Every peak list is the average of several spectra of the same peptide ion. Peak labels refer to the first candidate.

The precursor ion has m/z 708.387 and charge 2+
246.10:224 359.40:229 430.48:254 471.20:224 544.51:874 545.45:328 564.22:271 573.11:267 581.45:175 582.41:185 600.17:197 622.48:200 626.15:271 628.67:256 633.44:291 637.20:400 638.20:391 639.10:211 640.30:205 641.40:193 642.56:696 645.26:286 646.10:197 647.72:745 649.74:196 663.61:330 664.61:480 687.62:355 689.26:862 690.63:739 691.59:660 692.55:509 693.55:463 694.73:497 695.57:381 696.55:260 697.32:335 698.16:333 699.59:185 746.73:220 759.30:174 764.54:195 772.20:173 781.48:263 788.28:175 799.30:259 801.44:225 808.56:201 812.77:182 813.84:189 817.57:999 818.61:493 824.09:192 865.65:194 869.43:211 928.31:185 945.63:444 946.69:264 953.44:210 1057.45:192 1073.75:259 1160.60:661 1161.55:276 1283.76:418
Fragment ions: 246.10: y2, 359.40: y3, 430.48: y4, 471.20: b4, 544.51: y5, 545.45: y5 iso1, 581.45: b5-H2O, 582.41: b5-NH3, 699.59: p-H2O(2+), 759.30: b6, 817.57: y7, 818.61: y7 iso1, 945.63: y8, 946.69: y8 iso1, 1057.45: b9, 1073.75: y9, 1160.60: y10, 1161.55: y10 iso1
Interpretation: (+28.03)-NLSQQC(+57.02)LNALAK(+28.03) (very high, 99%)
Formula: C60H106N18O19S
Intensity explained: 30%
Backbone bonds with an ion: 9 of 11

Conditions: Organism: Arabidopsis thaliana. Fragmented by CID. Expect fragment mass errors of up to 0.5 m/z.